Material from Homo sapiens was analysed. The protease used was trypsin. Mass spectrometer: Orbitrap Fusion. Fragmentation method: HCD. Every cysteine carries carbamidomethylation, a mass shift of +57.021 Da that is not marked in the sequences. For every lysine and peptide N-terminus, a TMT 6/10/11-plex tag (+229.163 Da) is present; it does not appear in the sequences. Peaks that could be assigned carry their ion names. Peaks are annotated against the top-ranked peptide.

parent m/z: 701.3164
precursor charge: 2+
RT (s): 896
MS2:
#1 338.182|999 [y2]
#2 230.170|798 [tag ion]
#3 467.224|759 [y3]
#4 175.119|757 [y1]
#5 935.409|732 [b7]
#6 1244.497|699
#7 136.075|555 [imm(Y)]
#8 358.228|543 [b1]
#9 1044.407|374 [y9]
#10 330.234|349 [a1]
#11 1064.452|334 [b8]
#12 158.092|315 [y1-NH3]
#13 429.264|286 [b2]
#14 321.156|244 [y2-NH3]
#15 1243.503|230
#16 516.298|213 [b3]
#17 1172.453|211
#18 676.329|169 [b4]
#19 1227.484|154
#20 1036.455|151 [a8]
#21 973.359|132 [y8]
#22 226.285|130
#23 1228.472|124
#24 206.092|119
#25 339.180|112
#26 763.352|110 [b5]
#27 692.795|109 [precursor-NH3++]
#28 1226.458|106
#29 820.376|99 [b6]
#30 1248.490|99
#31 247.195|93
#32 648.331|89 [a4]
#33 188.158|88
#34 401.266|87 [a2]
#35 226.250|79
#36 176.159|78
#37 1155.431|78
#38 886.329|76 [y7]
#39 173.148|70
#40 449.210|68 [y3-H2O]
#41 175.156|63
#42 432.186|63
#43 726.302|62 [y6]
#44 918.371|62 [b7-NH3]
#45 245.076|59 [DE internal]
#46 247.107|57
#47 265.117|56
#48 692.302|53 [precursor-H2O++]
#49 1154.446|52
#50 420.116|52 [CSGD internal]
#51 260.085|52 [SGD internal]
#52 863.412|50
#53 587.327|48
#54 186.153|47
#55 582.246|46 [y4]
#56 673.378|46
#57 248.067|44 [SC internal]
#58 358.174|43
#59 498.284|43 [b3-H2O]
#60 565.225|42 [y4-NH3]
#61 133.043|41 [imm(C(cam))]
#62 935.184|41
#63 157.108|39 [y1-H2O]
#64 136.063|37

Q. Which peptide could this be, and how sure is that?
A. QASCSGDEYR
How sure: 0.99
Other contenders: n/a

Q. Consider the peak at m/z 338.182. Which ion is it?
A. mz=338.182; ion=y2; description=the last 2 residues (YR), charge 1+

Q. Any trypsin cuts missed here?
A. No site was missed.